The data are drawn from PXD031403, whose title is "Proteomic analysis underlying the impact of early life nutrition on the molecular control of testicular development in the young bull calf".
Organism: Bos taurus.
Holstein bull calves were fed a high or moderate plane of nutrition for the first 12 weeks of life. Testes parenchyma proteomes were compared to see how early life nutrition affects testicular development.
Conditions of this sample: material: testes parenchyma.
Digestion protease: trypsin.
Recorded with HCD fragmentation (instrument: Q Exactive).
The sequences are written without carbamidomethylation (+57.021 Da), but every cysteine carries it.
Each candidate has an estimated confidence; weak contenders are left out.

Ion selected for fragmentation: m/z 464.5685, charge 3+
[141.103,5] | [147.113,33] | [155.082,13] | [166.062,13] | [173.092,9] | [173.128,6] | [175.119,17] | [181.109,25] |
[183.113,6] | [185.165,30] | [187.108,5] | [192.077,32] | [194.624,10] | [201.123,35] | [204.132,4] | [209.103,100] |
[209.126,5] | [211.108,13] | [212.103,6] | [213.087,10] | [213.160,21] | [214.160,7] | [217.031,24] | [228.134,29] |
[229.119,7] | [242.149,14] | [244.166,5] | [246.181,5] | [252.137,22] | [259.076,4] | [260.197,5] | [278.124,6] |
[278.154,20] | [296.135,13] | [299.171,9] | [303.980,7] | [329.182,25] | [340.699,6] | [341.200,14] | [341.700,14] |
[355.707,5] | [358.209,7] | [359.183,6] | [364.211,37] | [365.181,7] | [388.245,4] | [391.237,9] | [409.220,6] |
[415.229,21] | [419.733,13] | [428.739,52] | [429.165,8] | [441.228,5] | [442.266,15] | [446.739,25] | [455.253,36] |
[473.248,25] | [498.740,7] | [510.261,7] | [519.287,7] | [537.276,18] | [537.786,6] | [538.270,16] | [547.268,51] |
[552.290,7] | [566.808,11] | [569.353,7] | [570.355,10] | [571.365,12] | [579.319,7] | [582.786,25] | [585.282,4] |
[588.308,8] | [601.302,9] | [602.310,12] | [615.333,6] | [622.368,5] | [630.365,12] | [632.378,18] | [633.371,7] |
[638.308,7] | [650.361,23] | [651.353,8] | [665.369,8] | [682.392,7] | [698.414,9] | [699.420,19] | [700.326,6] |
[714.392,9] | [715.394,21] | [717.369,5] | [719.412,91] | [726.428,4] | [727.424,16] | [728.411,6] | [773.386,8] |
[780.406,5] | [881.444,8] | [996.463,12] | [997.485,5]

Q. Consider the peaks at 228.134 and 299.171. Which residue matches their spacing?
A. The peaks are 71.037 apart, matching alanine (A) with residue mass 71.037.

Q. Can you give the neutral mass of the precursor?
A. 1390.684 Da, which is the difference m/z − 1.00728 multiplied by 3.

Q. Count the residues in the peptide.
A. Residues: 14.

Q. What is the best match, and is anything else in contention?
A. VQAPDTDIHGPGGK
Confidence in the match: near certain, 99%

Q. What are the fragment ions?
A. 147.113 [y1], 187.108 [y2-17], 204.132 [y2], 211.108 [b2-17], 228.134 [b2], 299.171 [b3], 358.209 [y4], 365.181 [y11^3+], 415.229 [y5], 441.228 [y9^2+], 498.740 [y10^2+], 547.268 [y11^2+], 552.290 [y6], 582.786 [y12^2+], 638.308 [y13-17^2+], 665.369 [y7], 780.406 [y8], 881.444 [y9]